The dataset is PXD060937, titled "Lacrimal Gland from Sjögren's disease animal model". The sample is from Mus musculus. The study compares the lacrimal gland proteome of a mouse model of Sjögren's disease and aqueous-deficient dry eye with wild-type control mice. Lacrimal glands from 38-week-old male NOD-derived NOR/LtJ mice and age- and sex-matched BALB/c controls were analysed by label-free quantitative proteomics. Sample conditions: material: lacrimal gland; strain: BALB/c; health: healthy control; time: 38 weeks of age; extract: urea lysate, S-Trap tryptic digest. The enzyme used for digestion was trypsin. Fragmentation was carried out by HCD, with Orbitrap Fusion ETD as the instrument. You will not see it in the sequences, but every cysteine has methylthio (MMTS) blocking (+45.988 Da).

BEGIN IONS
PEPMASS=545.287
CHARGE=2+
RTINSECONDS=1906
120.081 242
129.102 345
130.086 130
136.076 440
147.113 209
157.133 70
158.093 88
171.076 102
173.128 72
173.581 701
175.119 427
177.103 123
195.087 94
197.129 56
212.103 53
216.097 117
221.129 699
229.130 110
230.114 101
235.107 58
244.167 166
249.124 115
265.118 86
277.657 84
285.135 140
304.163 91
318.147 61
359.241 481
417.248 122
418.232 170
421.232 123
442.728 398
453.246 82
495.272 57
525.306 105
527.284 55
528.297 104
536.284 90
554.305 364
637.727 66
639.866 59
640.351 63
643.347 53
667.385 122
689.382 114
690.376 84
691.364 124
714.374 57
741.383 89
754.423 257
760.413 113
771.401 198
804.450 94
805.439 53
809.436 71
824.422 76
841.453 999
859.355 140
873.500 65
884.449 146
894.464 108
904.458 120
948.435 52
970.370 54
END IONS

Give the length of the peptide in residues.
The peptide is 9 residues long.

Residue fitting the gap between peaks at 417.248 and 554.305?
Gap 137.057: histidine (H), residue mass 137.059.

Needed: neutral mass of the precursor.
Subtract 1.00728 from the m/z and multiply the result by 2: 1088.559 Da.

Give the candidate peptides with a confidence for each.
TFSSLHIER, high

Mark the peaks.
120.081  imm F
158.093  y1-17
175.119  y1
221.129  a2
249.124  b2
277.657  y4^2
304.163  y2
318.147  b3-18
417.248  y3
421.232  y7^2
536.284  prec-18^2
554.305  y4
667.385  y5
754.423  y6
824.422  y7-17
841.453  y7

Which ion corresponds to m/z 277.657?
m/z 277.657 represents y4^2, namely the last 4 residues (HIER), charge 2+.

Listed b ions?
b2.